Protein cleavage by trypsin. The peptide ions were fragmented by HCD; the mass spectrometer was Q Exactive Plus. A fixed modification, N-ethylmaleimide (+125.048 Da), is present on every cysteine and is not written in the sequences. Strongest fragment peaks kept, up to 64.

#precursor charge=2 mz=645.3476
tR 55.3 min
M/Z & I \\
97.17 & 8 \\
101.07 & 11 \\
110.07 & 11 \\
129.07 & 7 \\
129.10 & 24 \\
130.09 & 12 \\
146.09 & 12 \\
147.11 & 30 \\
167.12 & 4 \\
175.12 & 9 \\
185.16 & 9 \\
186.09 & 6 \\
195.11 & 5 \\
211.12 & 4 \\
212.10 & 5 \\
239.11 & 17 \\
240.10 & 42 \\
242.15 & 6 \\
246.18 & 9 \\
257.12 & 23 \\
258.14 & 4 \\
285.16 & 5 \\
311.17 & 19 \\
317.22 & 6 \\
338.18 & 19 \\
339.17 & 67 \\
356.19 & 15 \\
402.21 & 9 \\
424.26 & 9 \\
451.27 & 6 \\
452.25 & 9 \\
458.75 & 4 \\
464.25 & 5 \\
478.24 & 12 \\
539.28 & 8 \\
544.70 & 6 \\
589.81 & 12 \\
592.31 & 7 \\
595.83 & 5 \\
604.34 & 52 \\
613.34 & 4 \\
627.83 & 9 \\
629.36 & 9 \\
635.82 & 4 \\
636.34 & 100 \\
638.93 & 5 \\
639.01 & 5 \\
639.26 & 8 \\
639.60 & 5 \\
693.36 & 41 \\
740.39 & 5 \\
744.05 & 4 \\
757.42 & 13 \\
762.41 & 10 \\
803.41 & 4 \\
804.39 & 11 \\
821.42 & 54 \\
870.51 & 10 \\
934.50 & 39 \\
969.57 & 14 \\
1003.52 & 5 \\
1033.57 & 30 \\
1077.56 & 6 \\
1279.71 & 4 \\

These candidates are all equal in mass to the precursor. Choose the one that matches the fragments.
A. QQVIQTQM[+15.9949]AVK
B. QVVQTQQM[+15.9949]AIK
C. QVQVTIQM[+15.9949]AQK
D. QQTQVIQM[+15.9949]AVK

Option A. b and y ion matches: 11 for A, 1 for B, 3 for C and 7 for D.

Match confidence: firm
Ions assigned: a1+ (101.07), y1-H2O+ (129.10), y1-NH3+ (130.09), y1+ (147.11), b2-H2O+ (239.11), b2-NH3+ (240.10), internal IQ (242.15), y2+ (246.18), b2+ (257.12), y3+ (317.22), b3-H2O+ (338.18), b3-NH3+ (339.17), b3+ (356.19), y7-H2O++ (402.21), b4-H2O+ (451.27), b4-NH3+ (452.25), y8-H2O++ (458.75), y4+ (464.25), y5+ (592.31), y6-CH4SO+ (629.36), parent-H2O++ (636.34), y6+ (693.36), y7-CH4SO+ (757.42), y7-H2O+ (803.41), y7-NH3+ (804.39), y7+ (821.42), y8-CH4SO+ (870.51), y8+ (934.50), y9-CH4SO+ (969.57), y9+ (1033.57)